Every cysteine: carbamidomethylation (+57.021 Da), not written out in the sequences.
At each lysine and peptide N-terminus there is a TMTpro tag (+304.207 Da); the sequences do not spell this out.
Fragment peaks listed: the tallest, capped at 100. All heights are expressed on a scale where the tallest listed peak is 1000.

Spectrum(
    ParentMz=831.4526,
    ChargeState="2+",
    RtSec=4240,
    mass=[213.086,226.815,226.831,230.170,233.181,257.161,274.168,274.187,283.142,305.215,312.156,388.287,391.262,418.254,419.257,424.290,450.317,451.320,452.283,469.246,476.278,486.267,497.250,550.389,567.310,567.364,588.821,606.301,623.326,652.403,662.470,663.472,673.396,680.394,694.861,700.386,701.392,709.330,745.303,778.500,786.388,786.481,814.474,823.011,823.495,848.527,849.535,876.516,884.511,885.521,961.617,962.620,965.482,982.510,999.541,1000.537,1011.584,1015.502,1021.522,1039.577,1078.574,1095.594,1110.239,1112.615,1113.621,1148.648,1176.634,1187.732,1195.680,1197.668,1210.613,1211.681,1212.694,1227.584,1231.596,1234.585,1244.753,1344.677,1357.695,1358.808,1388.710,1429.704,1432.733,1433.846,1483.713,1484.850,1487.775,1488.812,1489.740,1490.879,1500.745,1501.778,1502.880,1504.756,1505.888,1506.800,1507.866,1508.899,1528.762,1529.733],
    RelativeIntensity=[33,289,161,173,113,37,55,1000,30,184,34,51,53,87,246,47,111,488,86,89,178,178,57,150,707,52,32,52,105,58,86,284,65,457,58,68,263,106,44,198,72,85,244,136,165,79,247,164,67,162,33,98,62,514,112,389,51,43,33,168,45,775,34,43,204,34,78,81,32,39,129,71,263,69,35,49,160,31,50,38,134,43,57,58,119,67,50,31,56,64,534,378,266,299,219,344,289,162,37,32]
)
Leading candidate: FDIPVYHPDVR
Probability correct: 99%
Modifications: only the fixed ones
Molecular formula: C72[13C]7H117N17[15N]2O20
Precursor error: +0.5 ppm
Explained intensity: 37%
Backbone bonds with an ion: 8 of 10
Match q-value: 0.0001
Fragment annotation: 257.161 (y2-NH3), 274.187 (y2), 305.215 (tag ion), 312.156 (internal PDV), 424.290 (a1), 452.283 (b1), 486.267 (y4), 497.250 (internal PVYH), 567.310 (b2), 588.821 (b7²⁺), 606.301 (y5-NH3), 623.326 (y5), 652.403 (a3), 680.394 (b3), 694.861 (b9²⁺), 709.330 (internal PVYHPD), 786.388 (y6), 876.516 (b5), 965.482 (y8-NH3), 982.510 (y8), 1011.584 (a6), 1039.577 (b6), 1078.574 (y9-NH3), 1095.594 (y9), 1148.648 (a7), 1176.634 (b7), 1210.613 (y10), 1388.710 (b9), 1487.775 (b10)

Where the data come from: Cleaved with trypsin. Data were collected on Orbitrap Fusion Lumos.